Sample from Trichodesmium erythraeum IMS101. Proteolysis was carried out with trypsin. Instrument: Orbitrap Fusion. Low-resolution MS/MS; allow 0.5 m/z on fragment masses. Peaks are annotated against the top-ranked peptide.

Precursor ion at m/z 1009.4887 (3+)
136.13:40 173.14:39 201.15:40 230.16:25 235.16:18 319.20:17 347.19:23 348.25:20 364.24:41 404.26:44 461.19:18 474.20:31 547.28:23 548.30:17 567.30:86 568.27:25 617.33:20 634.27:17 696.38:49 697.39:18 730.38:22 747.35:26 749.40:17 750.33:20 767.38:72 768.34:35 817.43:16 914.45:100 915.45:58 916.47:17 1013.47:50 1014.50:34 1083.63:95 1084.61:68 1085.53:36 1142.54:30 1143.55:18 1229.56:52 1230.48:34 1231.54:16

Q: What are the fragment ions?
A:
* 347.19 = y3
* 404.26 = y4
* 567.30 = y5
* 696.38 = y6
* 767.38 = y7
* 914.45 = y8
* 1013.47 = y9
* 1142.54 = y10
* 1229.56 = y11
* 201.15 = b2
* 364.24 = b3
* 634.27 = b6
* 747.35 = b7
* 749.40 = y7-H2O
* 750.33 = y7-NH3
* 617.33 = b6-NH3
* 730.38 = b7-NH3
* 817.43 = b8-NH3
* 173.14 = a2
* 136.13 = immonium Y
* 568.27 = y5 13C
* 697.39 = y6 13C
* 768.34 = y7 13C
* 915.45 = y8 13C
* 1014.50 = y9 13C
* 1143.55 = y10 13C
* 1230.48 = y11 13C

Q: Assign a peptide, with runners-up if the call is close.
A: SIYVGNLSYDVTQEDLSEVFAEYGTVK
Conf.: 99%

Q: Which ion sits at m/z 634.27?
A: The peak at m/z 634.27 is assigned to b6, which represents the first 6 residues (SIYVGN), charge 1+.

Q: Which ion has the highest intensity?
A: m/z: 914.45 | Ion: y8 | Description: the last 8 residues (FAEYGTVK), charge 1+

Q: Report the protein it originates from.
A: RNA-binding region RNP-1 (Tery_4701, Q10VR0), residues 2 to 28.